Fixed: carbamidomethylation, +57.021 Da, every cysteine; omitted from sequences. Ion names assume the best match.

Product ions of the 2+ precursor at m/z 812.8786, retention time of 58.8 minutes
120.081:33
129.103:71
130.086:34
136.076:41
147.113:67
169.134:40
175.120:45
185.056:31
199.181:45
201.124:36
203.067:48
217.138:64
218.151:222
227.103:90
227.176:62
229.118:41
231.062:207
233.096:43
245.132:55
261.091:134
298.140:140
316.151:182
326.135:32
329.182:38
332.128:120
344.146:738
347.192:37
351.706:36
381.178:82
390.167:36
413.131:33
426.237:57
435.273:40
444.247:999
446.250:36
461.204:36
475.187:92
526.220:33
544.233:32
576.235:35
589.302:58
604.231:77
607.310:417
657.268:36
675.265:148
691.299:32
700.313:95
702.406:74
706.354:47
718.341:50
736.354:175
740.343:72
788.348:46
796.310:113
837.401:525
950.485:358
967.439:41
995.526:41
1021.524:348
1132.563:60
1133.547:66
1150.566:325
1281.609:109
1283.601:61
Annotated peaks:
* 444.247 = y4
* 344.146 = b3
* 837.401 = y7
* 607.310 = y5
* 950.485 = y8
* 1021.524 = y9
* 1150.566 = y10
* 218.151 = y2
* 231.062 = b2
* 316.151 = a3
* 736.354 = y6
* 675.265 = b6
* 298.140 = int. PEA
* 261.091 = int. ME
* 332.128 = int. MEA
* 1281.609 = y11
* 475.187 = b4
* 227.103 = int. PE
* 604.231 = b5
* 129.103 = y1-H2O
* 147.113 = y1
* 1133.547 = y10-NH3
* 217.138 = int. LM-CO
* 1132.563 = y10-H2O
* 589.302 = y5-H2O
* 426.237 = y4-H2O
* 245.132 = int. LM
* 718.341 = y6-H2O
* 203.067 = a2
* 788.348 = b7
* 233.096 = int. ME-CO
* 229.118 = int. DL
* 136.076 = immonium Y
* 329.182 = y3-H2O
* 347.192 = y3
* 201.124 = y2-NH3
* 390.167 = int. EYP
* 461.204 = int. YPEA
* 576.235 = a5
* 130.086 = y1-NH3
* 326.135 = b3-H2O
Hits:
- DDLMEALTEYPEAK: very high
Precursor error: +5.4 ppm
Cleavages seen: 12 of 13
Protein match: Cyclic nucleotide-gated channel alpha-3 (CNGA3, Q16281)
Organism: Homo sapiens

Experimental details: The sample is from Homo sapiens. Digestion: trypsin. Fragmentation = HCD.